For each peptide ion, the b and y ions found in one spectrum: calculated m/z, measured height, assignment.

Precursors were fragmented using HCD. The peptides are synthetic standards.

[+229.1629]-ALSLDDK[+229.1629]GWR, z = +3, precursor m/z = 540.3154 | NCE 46
```
175.119 100 (y1)
301.207 81 (b1)
501.323 63 (b3)
414.291 52 (b2)
388.242 45 (y4++)
844.461 32 (b6)
729.434 30 (b5)
445.756 19 (y5++)
418.220 17 (y3)
601.363 17 (b7++)
775.478 11 (y4)
603.327 10 (y8++)
614.407 10 (b4)
361.198 9 (y2)
629.874 9 (b8++)
1205.648 9 (y8)
659.869 7 (y9++)
1005.531 5 (y6)
890.505 3 (y5)
```

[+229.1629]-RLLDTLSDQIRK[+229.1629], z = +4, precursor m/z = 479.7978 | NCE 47
```
364.237 100 (b4++)
376.276 40 (y1)
193.639 31 (b1++)
572.332 28 (b8++)
387.263 27 (y4++)
414.761 20 (b5++)
488.293 16 (y6++)
727.466 10 (b4)
386.271 9 (b1)
471.303 9 (b6++)
306.723 8 (b3++)
250.181 7 (b2++)
544.835 7 (y7++)
514.819 5 (b7++)
323.234 4 (y3++)
612.439 4 (b3)
652.872 4 (y9++)
444.777 3 (y5++)
499.355 3 (b2)
636.361 3 (b9++)
828.514 3 (b5)
1143.657 3 (b8)
266.692 2 (y2++)
709.414 2 (y10++)
397.242 1 (y8+++)
975.578 1 (y6)
```

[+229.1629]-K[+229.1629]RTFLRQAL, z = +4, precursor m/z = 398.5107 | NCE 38
```
420.948 100 (b6+++)
132.102 53 (y1)
487.299 32 (y4)
552.868 26 (b5++)
248.515 21 (b2+++)
368.915 21 (b5+++)
294.218 18 (b1++)
331.220 18 (b4+++)
600.383 18 (y5)
630.919 16 (b6++)
203.139 13 (y2)
463.635 11 (b7+++)
496.326 11 (b4++)
747.451 11 (y6)
848.499 8 (y7)
282.197 5 (b3+++)
372.268 3 (b2++)
```

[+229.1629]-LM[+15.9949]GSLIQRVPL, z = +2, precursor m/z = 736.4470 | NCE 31
```
572.839 100 (b8++)
622.373 74 (b9++)
229.155 67 (y2)
343.254 51 (b1)
860.511 25 (b6)
747.427 21 (b5)
982.604 20 (y9)
670.900 15 (b10++)
1129.640 13 (y10)
490.290 10 (b2)
725.467 10 (y6)
612.383 9 (y5)
925.583 8 (y8)
484.324 7 (y4)
838.551 6 (y7)
328.223 5 (y3)
988.570 5 (b7)
634.343 4 (b4)
```

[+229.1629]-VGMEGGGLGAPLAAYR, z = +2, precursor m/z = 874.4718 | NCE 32
```
1058.550 100 (b10)
1419.705 99 (y15)
329.239 80 (b1)
1102.600 77 (y12)
175.119 61 (y1)
646.343 56 (b4)
987.513 39 (b9)
690.393 36 (y6)
1231.643 36 (y13)
386.260 34 (b2)
517.301 33 (b3)
818.452 31 (y8)
817.408 29 (b7)
930.492 25 (b8)
988.557 19 (y10)
1573.825 18 (b15)
1362.683 15 (y14)
703.365 14 (b5)
760.386 14 (b6)
1045.579 14 (y11)
409.219 13 (y3)
480.257 13 (y4)
931.536 13 (y9)
1268.687 13 (b12)
1339.724 13 (b13)
1410.761 13 (b14)
761.430 11 (y7)
338.182 9 (y2)
593.341 3 (y5)
1155.603 3 (b11)
```

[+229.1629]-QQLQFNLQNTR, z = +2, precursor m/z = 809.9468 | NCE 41
```
486.287 100 (b2)
358.229 90 (b1)
727.430 70 (b4)
175.119 55 (y1)
599.371 51 (b3)
988.541 28 (b6)
745.395 19 (y6)
874.498 19 (b5)
631.352 16 (y5)
892.464 14 (y7)
276.167 12 (y2)
1020.522 12 (y8)
1133.606 12 (y9)
1261.665 12 (y10)
518.268 11 (y4)
390.210 7 (y3)
1444.775 5 (b10)
1101.625 3 (b7)
```

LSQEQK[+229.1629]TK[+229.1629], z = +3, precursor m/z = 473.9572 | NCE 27
```
546.345 100 (y5++)
481.824 68 (y4++)
653.890 62 (y7++)
610.374 58 (y6++)
417.794 57 (y3++)
477.323 37 (y2)
376.276 17 (y1)
201.123 12 (b2)
458.225 7 (b4)
472.274 7 (b6++)
329.182 3 (b3)
586.283 2 (b5)
```

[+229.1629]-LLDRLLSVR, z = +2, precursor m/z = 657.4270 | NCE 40
```
175.119 100 (y1)
571.365 72 (b3)
570.371 44 (b8++)
343.254 32 (b1)
743.489 30 (y6)
587.388 29 (y5)
372.248 24 (y6++)
456.338 14 (b2)
727.466 14 (b4)
520.837 12 (b7++)
1040.667 11 (b7)
274.187 10 (y2)
364.237 8 (b4++)
474.303 8 (y4)
858.516 6 (y7)
477.321 5 (b6++)
953.635 5 (b6)
361.219 4 (y3)
486.303 3 (y8++)
971.600 3 (y8)
420.779 2 (b5++)
429.761 1 (y7++)
```

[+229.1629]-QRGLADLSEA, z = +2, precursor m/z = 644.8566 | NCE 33
```
435.753 100 (b6++)
600.333 50 (b9++)
535.811 20 (b8++)
492.295 13 (b7++)
870.500 8 (b6)
306.130 4 (y3)
378.240 4 (b5++)
983.584 4 (b7)
1070.616 4 (b8)
219.098 2 (y2)
514.330 2 (b2)
358.229 1 (b1)
```

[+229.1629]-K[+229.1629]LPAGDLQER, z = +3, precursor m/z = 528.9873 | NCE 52
```
175.119 100 (y1)
545.304 65 (y4)
294.218 50 (b1++)
520.829 43 (b6++)
350.760 31 (b2++)
587.428 20 (b1)
304.162 16 (y2)
885.442 10 (y8)
434.805 9 (b4++)
463.315 9 (b5++)
788.390 8 (y7)
432.220 7 (y3)
717.353 6 (y6)
660.331 4 (y5)
700.512 4 (b2)
998.527 3 (y9)
399.286 2 (b3++)
```

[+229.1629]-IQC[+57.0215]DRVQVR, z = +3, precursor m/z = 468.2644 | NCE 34
```
175.119 100 (y1)
565.303 85 (b7++)
329.211 82 (y5++)
614.837 47 (b8++)
471.313 36 (b2)
501.314 34 (y4)
402.246 33 (y3)
451.739 32 (b5++)
343.254 28 (b1)
746.370 26 (b4)
530.769 21 (y8++)
274.187 13 (y2)
631.344 9 (b3)
386.725 6 (y6++)
466.740 4 (y7++)
657.415 4 (y5)
```

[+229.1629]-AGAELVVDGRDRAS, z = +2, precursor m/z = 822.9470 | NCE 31
```
358.229 100 (b2)
661.338 81 (y6)
984.556 77 (b8)
770.426 65 (b13++)
333.188 40 (y3)
1287.665 26 (y12)
734.907 22 (b12++)
558.308 18 (b4)
1312.706 13 (b11)
448.215 8 (y4)
671.393 8 (b5)
301.207 7 (b1)
869.529 7 (b7)
656.857 6 (b11++)
429.266 4 (b3)
776.365 4 (y7)
1087.585 4 (y10)
599.343 3 (b10++)
875.433 3 (y8)
```

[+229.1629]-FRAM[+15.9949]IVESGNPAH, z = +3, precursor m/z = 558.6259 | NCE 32
```
156.077 100 (y1)
675.856 84 (b10++)
618.834 19 (b9++)
759.900 15 (b12++)
324.167 12 (y3)
546.807 8 (b7++)
724.382 8 (b11++)
1350.704 5 (b10)
482.286 4 (b6++)
590.323 4 (b8++)
227.114 3 (y2)
376.210 2 (b4++)
432.752 2 (b5++)
582.263 2 (y6)
711.306 2 (y7)
810.374 2 (y8)
495.231 1 (y5)
1236.661 1 (b9)
```

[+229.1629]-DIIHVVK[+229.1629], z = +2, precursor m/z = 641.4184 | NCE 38
```
458.281 100 (b2)
345.197 98 (b1)
475.344 94 (y2)
571.365 84 (b3)
711.471 81 (y4)
376.276 75 (y1)
708.424 72 (b4)
574.413 62 (y3)
807.493 41 (b5)
824.556 25 (y5)
906.561 16 (b6)
356.239 11 (y4++)
937.640 9 (y6)
354.716 8 (b4++)
404.250 2 (b5++)
```